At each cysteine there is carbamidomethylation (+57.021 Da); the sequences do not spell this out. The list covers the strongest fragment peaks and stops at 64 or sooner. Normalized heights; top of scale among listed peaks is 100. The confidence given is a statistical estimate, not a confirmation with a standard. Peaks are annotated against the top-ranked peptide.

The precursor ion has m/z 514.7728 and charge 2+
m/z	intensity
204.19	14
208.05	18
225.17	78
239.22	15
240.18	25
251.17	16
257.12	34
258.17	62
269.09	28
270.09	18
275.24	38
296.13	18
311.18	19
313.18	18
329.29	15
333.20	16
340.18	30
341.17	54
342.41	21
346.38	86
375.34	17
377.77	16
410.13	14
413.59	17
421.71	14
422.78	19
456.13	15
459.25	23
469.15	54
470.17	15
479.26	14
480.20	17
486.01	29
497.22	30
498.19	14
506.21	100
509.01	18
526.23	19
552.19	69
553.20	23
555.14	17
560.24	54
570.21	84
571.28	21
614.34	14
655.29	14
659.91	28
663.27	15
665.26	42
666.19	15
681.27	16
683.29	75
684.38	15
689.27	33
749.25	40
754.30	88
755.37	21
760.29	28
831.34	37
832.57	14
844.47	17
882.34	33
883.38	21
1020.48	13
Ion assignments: y2 +QK = 275.24 | y4 +IA = 459.25 | y5 +T = 560.24 | y6 +E = 689.27 | y7 +A = 760.29 | y8 +A = 831.34 | b3 +QS(-h2o)A = 269.09 | b4 +A = 340.18 | b5 +E = 469.15 | b6 +T = 570.21 | b7 +I = 683.29 | b8 +A = 754.30 | b9 +Q = 882.34 | y2-H2O = 257.12 | b6-H2O = 552.19 | b7-H2O = 665.26 | a7 = 655.29 | b5+i = 470.17 | b6+i = 571.28 | b7-H2O+i = 666.19 | b7+i = 684.38 | b8+i = 755.37
Call: QS(-h2o)AAETIAQK
ID confidence: probable, 85%
Formula: C43H73N13O16 | Bond coverage: 8 of 9 | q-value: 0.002 | Source protein: Pyruvate dehydrogenase E1 component subunit alpha (pdhA, P21881) | Position in protein: 216-225 | Observed mass: 1027.531 Da

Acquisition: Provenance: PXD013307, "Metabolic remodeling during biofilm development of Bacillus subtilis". The sample originates from Bacillus subtilis subsp. subtilis NCIB 3610 = ATCC 6051 = DSM 10. Sample details: strain: NCIB 3610; material: pellicle biofilm cells; time: 28 h. The protein sample was treated with trypsin for digestion. Fragmentation was done with HCD. Fragment m/z values are accurate only to about 0.5.